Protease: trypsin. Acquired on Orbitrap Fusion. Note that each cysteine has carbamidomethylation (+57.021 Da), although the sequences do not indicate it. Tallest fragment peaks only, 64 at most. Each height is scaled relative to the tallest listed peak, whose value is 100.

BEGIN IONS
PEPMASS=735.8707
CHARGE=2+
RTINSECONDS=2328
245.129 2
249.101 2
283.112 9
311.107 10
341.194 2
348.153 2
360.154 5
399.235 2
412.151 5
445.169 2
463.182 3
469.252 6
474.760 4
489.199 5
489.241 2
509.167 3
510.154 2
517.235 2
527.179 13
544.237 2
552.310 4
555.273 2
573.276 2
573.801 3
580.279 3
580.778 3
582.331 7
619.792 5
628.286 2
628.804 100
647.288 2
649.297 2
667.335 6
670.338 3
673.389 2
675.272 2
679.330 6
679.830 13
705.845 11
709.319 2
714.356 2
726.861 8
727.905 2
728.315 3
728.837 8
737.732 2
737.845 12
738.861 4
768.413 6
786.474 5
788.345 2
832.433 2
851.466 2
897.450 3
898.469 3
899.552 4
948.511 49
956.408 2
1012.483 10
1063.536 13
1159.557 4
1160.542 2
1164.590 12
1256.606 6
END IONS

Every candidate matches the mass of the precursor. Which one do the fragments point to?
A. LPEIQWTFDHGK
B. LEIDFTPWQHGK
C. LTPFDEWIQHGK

Option C, LTPFDEWIQHGK. Count of matched b and y ions: 2 for A, 3 for B and 11 for C.

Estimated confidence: secure
Ions assigned: y3 341.194; internal PFD 360.154; y4 469.252; internal PFDE 489.199; internal DEWI 544.237; y9++ 580.279; y9++ isotope 580.778; y5 582.331; y10-H2O++ 619.792; y10++ 628.804; internal PFDEW 675.272; y11++ 679.330; parent-H2O++ 726.861; y6 768.413; y7 897.450; y8 1012.483; y9 1159.557; y10 1256.606